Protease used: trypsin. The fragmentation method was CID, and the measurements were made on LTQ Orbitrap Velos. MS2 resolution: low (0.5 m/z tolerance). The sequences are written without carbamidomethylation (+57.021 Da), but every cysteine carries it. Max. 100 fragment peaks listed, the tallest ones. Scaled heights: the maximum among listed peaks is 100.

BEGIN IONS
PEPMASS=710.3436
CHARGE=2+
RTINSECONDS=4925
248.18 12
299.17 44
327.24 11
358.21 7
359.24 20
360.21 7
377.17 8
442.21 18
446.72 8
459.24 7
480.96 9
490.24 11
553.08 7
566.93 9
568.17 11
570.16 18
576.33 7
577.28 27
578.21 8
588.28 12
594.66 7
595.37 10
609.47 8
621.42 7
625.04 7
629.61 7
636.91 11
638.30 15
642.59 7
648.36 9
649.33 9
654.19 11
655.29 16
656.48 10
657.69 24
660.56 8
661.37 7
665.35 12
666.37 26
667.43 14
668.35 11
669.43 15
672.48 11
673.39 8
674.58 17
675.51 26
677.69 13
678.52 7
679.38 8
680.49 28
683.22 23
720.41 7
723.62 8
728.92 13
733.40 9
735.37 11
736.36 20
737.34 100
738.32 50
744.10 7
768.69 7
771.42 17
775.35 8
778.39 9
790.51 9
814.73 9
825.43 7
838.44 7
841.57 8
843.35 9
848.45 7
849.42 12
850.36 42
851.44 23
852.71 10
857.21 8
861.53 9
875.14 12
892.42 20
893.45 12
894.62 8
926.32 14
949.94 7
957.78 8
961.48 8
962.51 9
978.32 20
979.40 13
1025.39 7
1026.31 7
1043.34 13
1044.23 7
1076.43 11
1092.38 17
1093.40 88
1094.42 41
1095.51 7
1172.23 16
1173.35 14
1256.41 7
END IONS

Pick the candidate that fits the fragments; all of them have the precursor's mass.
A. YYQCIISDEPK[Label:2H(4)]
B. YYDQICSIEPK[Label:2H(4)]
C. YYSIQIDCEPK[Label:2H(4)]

Select B (YYDQICSIEPK[Label:2H(4)]). Matched b and y fragment ions: 8 for A, 16 for B and 10 for C.

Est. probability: 99%
Peak assignments:
y6 737.34
y9 1093.40
y6 isotope 738.32
a2 299.17
y7 850.36
y9 isotope 1094.42
y5 577.28
b5 683.22
y7 isotope 851.44
y8 978.32
b4 570.16
b3 442.21
b8 1043.34
y8 isotope 979.40
y2 248.18
y9-NH3 1076.43
y4 490.24
b6 843.35
y3 377.17
y5 isotope 578.21
b8-H2O 1025.39
b8 isotope 1044.23
b4-NH3 553.08
y10 1256.41